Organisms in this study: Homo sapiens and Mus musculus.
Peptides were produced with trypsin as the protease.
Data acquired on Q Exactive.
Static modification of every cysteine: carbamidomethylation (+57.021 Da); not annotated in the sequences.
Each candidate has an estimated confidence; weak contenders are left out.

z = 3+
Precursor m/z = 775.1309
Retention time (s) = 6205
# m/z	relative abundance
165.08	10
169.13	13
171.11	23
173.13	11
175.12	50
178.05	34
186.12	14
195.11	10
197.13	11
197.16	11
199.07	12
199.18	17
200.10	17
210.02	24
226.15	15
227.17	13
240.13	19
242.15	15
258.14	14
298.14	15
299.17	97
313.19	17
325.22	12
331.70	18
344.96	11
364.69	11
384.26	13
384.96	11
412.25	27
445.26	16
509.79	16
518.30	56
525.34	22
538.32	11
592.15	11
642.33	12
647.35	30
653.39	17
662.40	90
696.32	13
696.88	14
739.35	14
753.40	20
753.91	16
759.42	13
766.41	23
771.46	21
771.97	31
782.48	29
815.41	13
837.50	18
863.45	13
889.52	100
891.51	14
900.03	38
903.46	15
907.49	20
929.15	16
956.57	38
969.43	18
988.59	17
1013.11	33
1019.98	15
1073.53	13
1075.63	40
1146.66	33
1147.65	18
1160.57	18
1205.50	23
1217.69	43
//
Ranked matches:
  VAQILKEPKVAASVLNPYVKR	0.99
Chemical formula: C107H183N29O28 | Explained intensity: 58% | Backbone bonds with an ion: 12 of 20 | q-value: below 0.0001 | From protein: ATP synthase peripheral stalk subunit OSCP, mitochondrial (ATP5PO, P48047) | Location: 65-85
What each peak is: {"175.12": "y1", "662.40": "y5", "331.70": "y5++", "889.52": "y7", "445.26": "y7++", "988.59": "y8", "1075.63": "y9", "538.32": "y9++", "1146.66": "y10", "1217.69": "y11", "771.46": "y14++", "900.03": "y16++", "956.57": "y17++", "1013.11": "y18++", "171.11": "b2", "299.17": "b3", "412.25": "b4", "525.34": "b5", "782.48": "b7", "759.42": "y6-NH3", "891.51": "y16-NH3++", "384.26": "a4", "199.18": "IL-CO internal", "200.10": "AQ internal", "226.15": "PK internal", "227.17": "IL internal", "240.13": "KE-H2O internal", "242.15": "QI internal", "258.14": "KE internal", "313.19": "AQI internal", "325.22": "PKV internal"}